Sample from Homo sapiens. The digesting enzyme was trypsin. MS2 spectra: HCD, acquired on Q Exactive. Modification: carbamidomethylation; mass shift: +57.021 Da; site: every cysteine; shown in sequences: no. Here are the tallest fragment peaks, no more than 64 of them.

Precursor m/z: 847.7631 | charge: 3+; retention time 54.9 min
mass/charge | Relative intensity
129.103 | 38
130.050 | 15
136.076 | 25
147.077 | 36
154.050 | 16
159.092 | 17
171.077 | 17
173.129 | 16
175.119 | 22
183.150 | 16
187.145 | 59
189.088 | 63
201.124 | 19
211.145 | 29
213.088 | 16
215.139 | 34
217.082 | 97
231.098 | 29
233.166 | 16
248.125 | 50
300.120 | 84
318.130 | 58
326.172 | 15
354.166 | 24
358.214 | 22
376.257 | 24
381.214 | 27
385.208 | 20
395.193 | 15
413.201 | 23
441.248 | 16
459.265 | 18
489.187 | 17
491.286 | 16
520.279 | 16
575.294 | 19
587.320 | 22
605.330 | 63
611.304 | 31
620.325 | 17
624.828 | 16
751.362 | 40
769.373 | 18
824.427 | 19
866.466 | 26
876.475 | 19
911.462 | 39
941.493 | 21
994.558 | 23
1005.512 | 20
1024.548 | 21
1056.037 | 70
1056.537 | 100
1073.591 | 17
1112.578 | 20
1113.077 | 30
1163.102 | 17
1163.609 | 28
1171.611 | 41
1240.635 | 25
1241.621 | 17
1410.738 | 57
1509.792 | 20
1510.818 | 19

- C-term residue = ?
  K, that is, lysine.

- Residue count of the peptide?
  22 residues long.

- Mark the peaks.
  376.257 → y3
491.286 → y4
620.325 → y5
866.466 → y7
994.558 → y8
1240.635 → y10
1410.738 → y12
1509.792 → y13
876.475 → y15²⁺
1005.512 → y17²⁺
1056.037 → y18²⁺
1112.578 → y19²⁺
1163.102 → y20²⁺
217.082 → b2
318.130 → b3
129.103 → y1-H2O
300.120 → b3-H2O
413.201 → b4-H2O
189.088 → a2
489.187 → int. TEEE
1056.537 → y18²⁺+i
1113.077 → y19²⁺+i
1163.609 → y20²⁺+i

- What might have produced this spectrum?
  SETITEEELVGLMN(+0.98)KFVEDTKK
Assignment confidence: 0.95
Alternatives: none found

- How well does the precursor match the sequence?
  Using the theoretical m/z of 847.7595, one obtains an error of +4.2 ppm.